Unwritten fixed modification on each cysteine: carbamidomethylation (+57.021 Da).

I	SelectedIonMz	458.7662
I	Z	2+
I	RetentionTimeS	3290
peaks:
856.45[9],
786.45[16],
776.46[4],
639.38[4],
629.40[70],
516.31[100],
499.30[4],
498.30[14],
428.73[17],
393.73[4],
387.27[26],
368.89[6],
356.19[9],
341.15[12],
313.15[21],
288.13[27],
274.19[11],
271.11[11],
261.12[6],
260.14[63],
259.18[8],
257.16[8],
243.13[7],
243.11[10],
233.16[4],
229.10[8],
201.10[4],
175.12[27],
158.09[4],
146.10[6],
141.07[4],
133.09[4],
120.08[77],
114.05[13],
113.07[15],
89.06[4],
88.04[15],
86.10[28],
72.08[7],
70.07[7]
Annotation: 175.12 [y1 +R] | 274.19 [y2 +V] | 387.27 [y3 +L] | 516.31 [y4 +E] | 629.40 [y5 +I] | 776.46 [y6 +F] | 141.07 [b1 +[Delta:H(2)C(2)]-N] | 288.13 [b2 +F] | 158.09 [y1-NH3] | 257.16 [y2-NH3] | 498.30 [y4-H2O] | 271.11 [b2-NH3] | 113.07 [a1] | 260.14 [a2] | 243.13 [int IE] | 72.08 [imm. V] | 86.10 [imm. L/I] | 120.08 [imm. F]
Best candidate: [Delta:H(2)C(2)]-NFIELVR (good, 85%)
Theoretical neutral mass: 915.5178 Da
Explained intensity: 72%
Bonds covered: 6 of 6
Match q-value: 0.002
From protein: Solute carrier family 12 member 5 (Slc12a5, Q91V14)
Protein's organism: Mus musculus

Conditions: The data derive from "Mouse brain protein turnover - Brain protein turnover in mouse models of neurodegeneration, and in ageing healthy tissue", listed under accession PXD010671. Derived from Mus musculus. Experimental condition: medium: heavy lysine (13C6-lysine) diet. Protein cleavage by trypsin. Instrument: Q Exactive (fragmentation by HCD).